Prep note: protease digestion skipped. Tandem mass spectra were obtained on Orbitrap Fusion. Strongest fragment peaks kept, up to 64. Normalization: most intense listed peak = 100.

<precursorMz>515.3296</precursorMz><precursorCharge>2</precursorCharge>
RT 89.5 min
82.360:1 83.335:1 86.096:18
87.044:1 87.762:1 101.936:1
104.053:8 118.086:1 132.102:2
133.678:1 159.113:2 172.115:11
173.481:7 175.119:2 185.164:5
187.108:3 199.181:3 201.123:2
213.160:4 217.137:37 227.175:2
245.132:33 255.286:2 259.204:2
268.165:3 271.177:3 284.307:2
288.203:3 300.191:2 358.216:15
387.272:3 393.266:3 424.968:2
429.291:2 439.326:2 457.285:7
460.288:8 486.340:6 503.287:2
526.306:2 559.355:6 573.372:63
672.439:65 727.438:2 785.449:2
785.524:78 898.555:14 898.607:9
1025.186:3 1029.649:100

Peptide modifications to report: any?
Nope.

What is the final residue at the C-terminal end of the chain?
L/I, leucine or isoleucine.

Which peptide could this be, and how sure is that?
1) MILVLRTAL (99%)

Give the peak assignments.
132.102  y1
460.288  y4
573.372  y5
672.439  y6
785.524  y7
393.266  y7(2+)
898.607  y8
245.132  b2
358.216  b3
457.285  b4
898.555  b8
217.137  a2
429.291  a4
1029.649  precursor
185.164  int LV-CO
199.181  int IL-CO
213.160  int LV
227.175  int IL
439.326  int ILVL
86.096  L/I immonium
104.053  M immonium

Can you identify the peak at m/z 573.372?
mz=573.372; ion=y5; description=the last 5 residues (LRTAL), charge 1+

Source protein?
Coatomer subunit alpha (COPA, P53621), residues 1101 to 1109.

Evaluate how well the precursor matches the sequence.
Calculated m/z 515.3281 implies an error of +2.9 ppm.

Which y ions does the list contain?
y1, y4, y5, y6, y7 and y8.